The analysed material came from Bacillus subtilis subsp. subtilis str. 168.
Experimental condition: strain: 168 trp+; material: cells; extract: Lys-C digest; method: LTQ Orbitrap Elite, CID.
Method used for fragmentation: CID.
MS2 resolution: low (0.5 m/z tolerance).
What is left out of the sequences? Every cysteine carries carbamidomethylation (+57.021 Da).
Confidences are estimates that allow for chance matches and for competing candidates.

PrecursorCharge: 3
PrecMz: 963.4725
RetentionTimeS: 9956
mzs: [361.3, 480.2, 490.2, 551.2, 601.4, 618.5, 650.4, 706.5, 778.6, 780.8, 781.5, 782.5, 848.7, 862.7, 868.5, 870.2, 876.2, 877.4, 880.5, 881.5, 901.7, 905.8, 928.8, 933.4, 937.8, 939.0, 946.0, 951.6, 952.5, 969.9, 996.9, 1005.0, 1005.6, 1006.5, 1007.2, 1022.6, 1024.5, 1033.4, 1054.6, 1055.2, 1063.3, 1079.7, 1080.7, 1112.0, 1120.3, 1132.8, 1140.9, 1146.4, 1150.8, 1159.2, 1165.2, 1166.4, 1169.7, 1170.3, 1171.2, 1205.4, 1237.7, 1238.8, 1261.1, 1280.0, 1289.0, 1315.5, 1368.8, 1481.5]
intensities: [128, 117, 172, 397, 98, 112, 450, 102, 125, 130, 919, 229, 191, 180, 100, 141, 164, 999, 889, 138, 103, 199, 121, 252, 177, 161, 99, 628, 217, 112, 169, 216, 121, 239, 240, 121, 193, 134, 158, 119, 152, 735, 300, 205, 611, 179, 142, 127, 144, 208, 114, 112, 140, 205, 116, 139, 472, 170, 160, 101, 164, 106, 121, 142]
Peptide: (+43.01)-FCEAVNLFNVMLQEAGAAVYQETLK, probability 90%
Modified residues: carbamylation on the N-terminus
Monoisotopic mass: 2887.3885 Da
Precursor error: +2.5 ppm
Bond coverage: 18 of 24
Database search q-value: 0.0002
From protein: Probable flavodoxin 1 (ykuN, O34737)
Protein positions: 98-122
Species: Bacillus subtilis
Labelled peaks: 361.3 = y3, 490.2 = y4, 618.5 = y5, 781.5 = y6, 880.5 = y7, 951.6 = y8, 1022.6 = y9, 1079.7 = y10, 1150.8 = y11, 876.2 = y16++, 1063.3 = y19++, 1120.3 = y20++, 1169.7 = y21++, 1205.4 = y22++, 480.2 = b3, 551.2 = b4, 650.4 = b5, 877.4 = b7, 1024.5 = b8, 1237.7 = b10, 1368.8 = b11, 870.2 = b14++, 905.8 = b15++, 1005.0 = b18++, 1054.6 = b19++, 601.4 = y5-NH3, 1006.5 = y18++ or b8-H2O, 782.5 = y6 M+1, 881.5 = y7 M+1, 952.5 = y8 M+1, 1080.7 = y10 M+1, 1238.8 = b10 M+1